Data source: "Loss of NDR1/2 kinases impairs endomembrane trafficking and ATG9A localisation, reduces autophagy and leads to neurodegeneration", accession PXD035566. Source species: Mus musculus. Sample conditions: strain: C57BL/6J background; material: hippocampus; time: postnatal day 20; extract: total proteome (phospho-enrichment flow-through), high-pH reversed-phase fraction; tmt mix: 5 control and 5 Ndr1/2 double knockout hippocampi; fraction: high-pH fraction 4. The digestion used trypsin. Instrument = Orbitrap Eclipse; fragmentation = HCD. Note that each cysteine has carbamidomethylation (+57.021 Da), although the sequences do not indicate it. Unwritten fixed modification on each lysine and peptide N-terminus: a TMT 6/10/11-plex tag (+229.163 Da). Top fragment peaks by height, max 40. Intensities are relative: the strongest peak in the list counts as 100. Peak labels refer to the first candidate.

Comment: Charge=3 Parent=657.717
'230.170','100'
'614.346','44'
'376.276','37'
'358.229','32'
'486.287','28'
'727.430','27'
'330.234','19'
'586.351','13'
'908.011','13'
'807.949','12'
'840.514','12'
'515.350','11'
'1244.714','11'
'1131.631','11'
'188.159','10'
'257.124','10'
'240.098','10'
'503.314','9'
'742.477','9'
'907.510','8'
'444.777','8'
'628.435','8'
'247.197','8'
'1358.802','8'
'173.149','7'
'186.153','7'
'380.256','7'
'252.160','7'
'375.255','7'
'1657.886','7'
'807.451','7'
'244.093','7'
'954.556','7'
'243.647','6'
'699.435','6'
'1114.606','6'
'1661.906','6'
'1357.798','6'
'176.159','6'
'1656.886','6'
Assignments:
* 230.170 = cleaved tag
* 244.093 = int(NE)
* 257.124 = int(QQ)
* 330.234 = a1
* 358.229 = b1
* 376.276 = y1
* 380.256 = y4++
* 444.777 = y5++
* 486.287 = b2
* 515.350 = y2-NH3
* 586.351 = a3
* 614.346 = b3
* 628.435 = y3-NH3
* 699.435 = a4
* 727.430 = b4
* 742.477 = y4-NH3
* 840.514 = b5
* 954.556 = b6
* 1114.606 = y7-NH3
* 1131.631 = y7
* 1244.714 = y8
* 1357.798 = y9
* 1358.802 = y9 M+1
First choice: QQQLLNEENLRK
Assignment confidence: 99%
Modifications: only the fixed ones | Molecular formula: C79[13C]8H149N23[15N]2O26 | Intensity explained: 76% | Cleavages seen: 9 of 11 | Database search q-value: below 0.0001 | Source protein: ATPase family AAA domain-containing protein 3A (Atad3a, Q925I1) | Protein positions: 146-157 | Protein's organism: Mus musculus | Neutral mass: 1970.129 Da | Order not fixed by the main ion series: N9-R11